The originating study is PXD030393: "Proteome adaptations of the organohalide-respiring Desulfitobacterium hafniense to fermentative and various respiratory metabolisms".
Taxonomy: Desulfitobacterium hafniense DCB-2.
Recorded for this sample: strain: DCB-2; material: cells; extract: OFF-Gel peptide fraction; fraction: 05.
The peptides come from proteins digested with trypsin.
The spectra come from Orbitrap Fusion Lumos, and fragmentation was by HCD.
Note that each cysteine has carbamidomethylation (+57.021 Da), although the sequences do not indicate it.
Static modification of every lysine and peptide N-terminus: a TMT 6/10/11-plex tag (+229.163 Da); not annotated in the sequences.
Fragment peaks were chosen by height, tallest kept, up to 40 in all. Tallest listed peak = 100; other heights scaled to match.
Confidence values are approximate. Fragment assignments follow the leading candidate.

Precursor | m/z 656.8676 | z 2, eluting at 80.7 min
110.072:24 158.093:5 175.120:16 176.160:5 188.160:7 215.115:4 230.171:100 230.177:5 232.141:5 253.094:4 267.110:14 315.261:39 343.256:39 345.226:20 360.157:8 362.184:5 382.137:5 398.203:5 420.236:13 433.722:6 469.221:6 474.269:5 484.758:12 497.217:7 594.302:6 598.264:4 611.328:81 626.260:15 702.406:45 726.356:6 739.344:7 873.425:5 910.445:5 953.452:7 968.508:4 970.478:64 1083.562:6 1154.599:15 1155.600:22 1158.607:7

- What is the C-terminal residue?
  R = arginine.

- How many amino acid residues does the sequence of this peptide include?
  Residue count: 9.

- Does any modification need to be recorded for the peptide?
  No modifications to list.

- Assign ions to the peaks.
  175.12 [y1]; 232.14 [y2]; 345.23 [y3]; 474.27 [y4]; 611.33 [y5]; 726.36 [y6]; 873.43 [y7]; 970.48 [y8]; 343.26 [b1]; 702.41 [b4]; 420.24 [b5 2+]; 968.51 [b6]; 484.76 [b6 2+]; 158.09 [y1-NH3]; 215.12 [y2-NH3]; 594.30 [y5-NH3]; 953.45 [y8-NH3]; 315.26 [a1]; 253.09 [int DH]; 267.11 [int HE]; 360.16 [int PFD]; 382.14 [int DHE]; 497.22 [int PFDH]; 626.26 [int PFDHE]; 739.34 [int PFDHEL]; 110.07 [Imm-H]; 230.17 [cleaved tag]

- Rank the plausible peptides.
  {"LPFDHELGR": "99%"}

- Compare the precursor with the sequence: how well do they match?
  Taking 656.8642 as the calculated m/z, the error equals +5.2 ppm.

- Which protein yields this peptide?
  4Fe-4S ferredoxin iron-sulfur binding domain protein (Dhaf_1983, B8FRA8), residues 245 to 253.

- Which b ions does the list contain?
  b1, b4, b5 and b6.